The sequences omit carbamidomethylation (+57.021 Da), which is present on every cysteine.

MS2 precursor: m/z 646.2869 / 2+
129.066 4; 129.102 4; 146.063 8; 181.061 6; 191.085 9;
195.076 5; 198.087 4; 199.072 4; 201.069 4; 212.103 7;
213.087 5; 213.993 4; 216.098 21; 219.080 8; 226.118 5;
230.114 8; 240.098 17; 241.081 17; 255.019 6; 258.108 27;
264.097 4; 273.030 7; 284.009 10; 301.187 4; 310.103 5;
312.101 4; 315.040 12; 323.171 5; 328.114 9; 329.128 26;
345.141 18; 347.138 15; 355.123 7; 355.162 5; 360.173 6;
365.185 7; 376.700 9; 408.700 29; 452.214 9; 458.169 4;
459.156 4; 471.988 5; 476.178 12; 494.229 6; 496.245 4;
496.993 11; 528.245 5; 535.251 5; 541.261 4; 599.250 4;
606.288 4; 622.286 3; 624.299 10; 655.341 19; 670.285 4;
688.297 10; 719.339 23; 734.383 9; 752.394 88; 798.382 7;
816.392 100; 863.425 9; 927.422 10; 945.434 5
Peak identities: 816.392 [y7], 752.394 [y7-CH4SO], 408.700 [y7++], 329.128 [b3-H2O], 719.339 [y6], 655.341 [y6-CH4SO], 345.141 [int. SQE], 347.138 [b3], 476.178 [b4], 927.422 [y8-H2O], 191.085 [a2], 376.700 [y7-CH4SO++], 452.214 [int. QEPP], 219.080 [b2], 365.185 [y3], 798.382 [y7-H2O], 360.173 [y6++], 494.229 [y4], 323.171 [int. PPQ], 945.434 [y8], 528.245 [y9-H2O++], 355.162 [int. QEP], 201.069 [b2-H2O], 670.285 [b6], 458.169 [b4-H2O], 301.187 [y3-CH4SO], 459.156 [b4-NH3], 599.250 [int. PPQEM(ox)], 129.102 [y1-H2O], 622.286 [y5]
Interpretation: MSQEPPQEM(ox)AK - 0.99
Modifications: oxidation on M9
Chemical formula: C52H86N14O20S2
Calculated mass: 1290.5584 Da
Explained intensity: 62%
Source protein: Platelet-derived growth factor receptor beta (PDGFRB, P09619)
Protein positions: 65-75
Organism: Homo sapiens
Order not fixed by the main ion series: M1-S2, M9-K11

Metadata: Taxon: Homo sapiens. The digesting enzyme was trypsin. Precursor fragmentation: HCD.